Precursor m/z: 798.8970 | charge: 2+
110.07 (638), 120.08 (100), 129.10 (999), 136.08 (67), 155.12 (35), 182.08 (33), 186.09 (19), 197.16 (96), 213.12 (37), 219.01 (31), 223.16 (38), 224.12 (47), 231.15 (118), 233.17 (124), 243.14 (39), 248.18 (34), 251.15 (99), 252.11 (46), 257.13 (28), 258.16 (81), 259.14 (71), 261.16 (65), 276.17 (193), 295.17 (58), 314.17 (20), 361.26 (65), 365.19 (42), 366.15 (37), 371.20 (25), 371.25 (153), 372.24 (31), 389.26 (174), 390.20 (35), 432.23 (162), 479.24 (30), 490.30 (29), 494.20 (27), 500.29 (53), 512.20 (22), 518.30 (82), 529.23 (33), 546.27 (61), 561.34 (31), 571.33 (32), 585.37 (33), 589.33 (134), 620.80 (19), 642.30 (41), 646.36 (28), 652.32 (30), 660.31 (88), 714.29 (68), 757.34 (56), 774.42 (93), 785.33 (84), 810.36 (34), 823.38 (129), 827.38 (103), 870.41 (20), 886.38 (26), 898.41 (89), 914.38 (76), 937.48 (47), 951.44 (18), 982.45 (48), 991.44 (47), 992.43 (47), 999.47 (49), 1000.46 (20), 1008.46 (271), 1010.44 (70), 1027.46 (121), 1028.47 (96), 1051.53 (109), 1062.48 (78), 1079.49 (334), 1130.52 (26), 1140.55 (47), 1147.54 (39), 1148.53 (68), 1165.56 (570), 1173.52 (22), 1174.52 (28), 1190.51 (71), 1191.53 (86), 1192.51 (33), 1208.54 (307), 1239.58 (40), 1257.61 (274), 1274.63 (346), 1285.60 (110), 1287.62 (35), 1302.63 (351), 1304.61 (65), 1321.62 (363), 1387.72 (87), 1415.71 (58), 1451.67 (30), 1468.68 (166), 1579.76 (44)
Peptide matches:
- KFIEAGQYNNHLY, probability 99%
Modifications: none
Chemical formula: C74H105N19O21
Theoretical neutral mass: 1595.7732 Da
Precursor mass error: +3.9 ppm
Explained intensity: 60%
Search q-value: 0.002
Measured neutral mass: 1595.779 Da
Residues whose order the peaks leave open: none
Peak assignments:
| m/z | ion |
|---|---|
| 182.08 | y1 |
| 295.17 | y2 |
| 432.23 | y3 |
| 546.27 | y4 |
| 660.31 | y5 |
| 823.38 | y6 |
| 951.44 | y7 |
| 1008.46 | y8 |
| 1079.49 | y9 |
| 1208.54 | y10 |
| 1321.62 | y11 |
| 1468.68 | y12 |
| 276.17 | b2 |
| 389.26 | b3 |
| 518.30 | b4 |
| 589.33 | b5 |
| 646.36 | b6 |
| 774.42 | b7 |
| 937.48 | b8 |
| 1051.53 | b9 |
| 1165.56 | b10 |
| 1302.63 | b11 |
| 1415.71 | b12 |
| 991.44 | y8-NH3 |
| 1062.48 | y9-NH3 |
| 1451.67 | y12-NH3 |
| 258.16 | b2-H2O |
| 259.14 | b2-NH3 |
| 371.25 | b3-H2O |
| 500.29 | b4-H2O |
| 571.33 | b5-H2O |
| 1148.53 | b10-NH3 |
| 1285.60 | b11-NH3 |
| 248.18 | a2 |
| 361.26 | a3 |
| 490.30 | a4 |
| 561.34 | a5 |
| 1274.63 | a11 |
| 1387.72 | a12 |
| 186.09 | int. GQ |
| 223.16 | int. HL-CO |
| 224.12 | int. NH-CO |
| 233.17 | int. FI-CO |
| 243.14 | int. IE |
| 251.15 | int. HL |
| 252.11 | int. NH |
| 257.13 | int. AGQ |
| 261.16 | int. FI |
| 314.17 | int. IEA |
| 365.19 | int. NHL |
| 366.15 | int. NNH |
| 390.20 | int. FIE |
| 479.24 | int. NNHL |
| 120.08 | imm. F |
| 136.08 | imm. Y |

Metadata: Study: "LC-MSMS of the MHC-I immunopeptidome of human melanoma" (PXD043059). The specimen is from Homo sapiens. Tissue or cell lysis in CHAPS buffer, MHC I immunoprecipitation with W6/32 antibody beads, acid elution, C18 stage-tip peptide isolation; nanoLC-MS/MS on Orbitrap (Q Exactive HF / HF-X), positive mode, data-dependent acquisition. Sample details: extract: MHC class I immunoprecipitated peptides. The peptides were measured without protease digestion.